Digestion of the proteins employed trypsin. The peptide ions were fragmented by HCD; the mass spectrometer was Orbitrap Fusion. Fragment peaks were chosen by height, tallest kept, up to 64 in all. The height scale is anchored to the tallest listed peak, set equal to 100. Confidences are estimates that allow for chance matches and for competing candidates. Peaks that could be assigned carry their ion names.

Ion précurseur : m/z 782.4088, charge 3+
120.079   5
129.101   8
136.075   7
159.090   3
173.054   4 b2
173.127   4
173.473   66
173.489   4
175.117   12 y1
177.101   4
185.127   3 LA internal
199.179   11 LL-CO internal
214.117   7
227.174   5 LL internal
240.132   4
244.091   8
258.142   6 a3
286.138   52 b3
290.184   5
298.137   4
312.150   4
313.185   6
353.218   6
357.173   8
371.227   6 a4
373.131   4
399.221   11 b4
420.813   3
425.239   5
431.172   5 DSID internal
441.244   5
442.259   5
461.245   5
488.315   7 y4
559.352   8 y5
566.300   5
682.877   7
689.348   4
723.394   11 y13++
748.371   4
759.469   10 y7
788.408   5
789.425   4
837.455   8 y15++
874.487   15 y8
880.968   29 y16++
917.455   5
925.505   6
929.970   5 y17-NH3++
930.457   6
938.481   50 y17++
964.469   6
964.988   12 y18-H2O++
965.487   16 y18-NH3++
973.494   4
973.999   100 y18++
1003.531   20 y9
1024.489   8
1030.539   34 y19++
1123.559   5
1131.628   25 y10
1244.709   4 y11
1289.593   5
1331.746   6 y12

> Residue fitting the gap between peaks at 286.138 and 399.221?
They sit 113.083 apart, and that matches leucine or isoleucine (L/I) (residue mass 113.084).

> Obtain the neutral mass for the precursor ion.
2344.205 Da = 3 × (m/z − 1.00728).

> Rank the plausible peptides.
GDLLADSIDNSIKEDSLASLIR - 99%

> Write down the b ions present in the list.
b2, b3 and b4.

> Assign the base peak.
For m/z 973.999, the assignment is y18++: the last 18 residues (ADSIDNSIKEDSLASLIR), charge 2+.